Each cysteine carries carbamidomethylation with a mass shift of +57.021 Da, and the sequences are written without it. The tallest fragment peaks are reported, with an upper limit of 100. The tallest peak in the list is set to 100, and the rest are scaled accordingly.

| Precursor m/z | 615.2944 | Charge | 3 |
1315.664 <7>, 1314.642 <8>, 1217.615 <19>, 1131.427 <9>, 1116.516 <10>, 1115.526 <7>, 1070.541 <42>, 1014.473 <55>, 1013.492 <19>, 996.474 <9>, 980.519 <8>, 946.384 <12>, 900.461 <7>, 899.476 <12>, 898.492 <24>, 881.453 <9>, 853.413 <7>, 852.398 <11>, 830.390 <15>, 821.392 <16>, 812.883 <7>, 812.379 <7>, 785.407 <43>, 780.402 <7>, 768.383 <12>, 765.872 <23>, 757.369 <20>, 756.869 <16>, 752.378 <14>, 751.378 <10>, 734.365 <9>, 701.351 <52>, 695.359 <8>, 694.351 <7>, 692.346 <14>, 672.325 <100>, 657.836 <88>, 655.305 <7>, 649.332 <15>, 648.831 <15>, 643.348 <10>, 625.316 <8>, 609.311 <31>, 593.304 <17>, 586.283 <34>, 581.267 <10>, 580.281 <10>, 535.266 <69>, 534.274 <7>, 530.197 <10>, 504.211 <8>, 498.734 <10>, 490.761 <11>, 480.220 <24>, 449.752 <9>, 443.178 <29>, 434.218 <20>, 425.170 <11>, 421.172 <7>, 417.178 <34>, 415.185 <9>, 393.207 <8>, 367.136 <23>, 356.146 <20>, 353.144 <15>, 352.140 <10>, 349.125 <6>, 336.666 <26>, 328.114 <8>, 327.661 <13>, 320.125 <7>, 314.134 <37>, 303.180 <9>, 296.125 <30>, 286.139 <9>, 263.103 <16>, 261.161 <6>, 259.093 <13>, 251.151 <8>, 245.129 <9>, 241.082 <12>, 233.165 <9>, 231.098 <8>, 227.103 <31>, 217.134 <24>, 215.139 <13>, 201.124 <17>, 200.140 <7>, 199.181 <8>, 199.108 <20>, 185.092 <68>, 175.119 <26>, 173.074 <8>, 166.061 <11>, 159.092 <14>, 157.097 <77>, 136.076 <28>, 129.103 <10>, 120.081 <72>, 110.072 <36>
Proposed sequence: SPEESPFGDLLHTMQR (99%)
Precursor error: +2.3 ppm; Bonds covered: 14 of 15; Observed mass: 1842.861 Da
Matched peaks:
672.325: y5
657.836: y11++
157.097: a2
120.081: Imm-F
535.266: y4
185.092: b2
701.351: y12++
785.407: y6
1070.541: y9
314.134: b3
110.072: Imm-H
586.283: y15+++
417.178: internal-PFGD
227.103: internal-PE
609.311: y10++
296.125: b3-H2O
443.178: b4
175.119: y1
336.666: y5++
898.492: y7
217.134: internal-PF-CO
765.872: y13++
356.146: internal-PEE
757.369: y13-H2O++ isotope
199.108: internal-PE-CO
434.218: y3
1217.615: y10
756.869: y13-H2O++
821.392: y14-H2O++
649.332: y11-H2O++ isotope
648.831: y11-H2O++
830.390: y14++
692.346: y12-H2O++
327.661: y5-H2O++
259.093: internal-EE
946.384: b9
768.383: y6-NH3
241.082: internal-EE-H2O
425.170: b4-H2O
643.348: internal-PFGDLL
303.180: y2
415.185: a4
245.129: internal-PF
449.752: y7++
286.139: a3
231.098: internal-EE-CO
393.207: y6++
251.151: internal-LH
655.305: b12++
320.125: internal-FGD

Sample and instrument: The biological material was derived from Homo sapiens. Fragmentation method: HCD.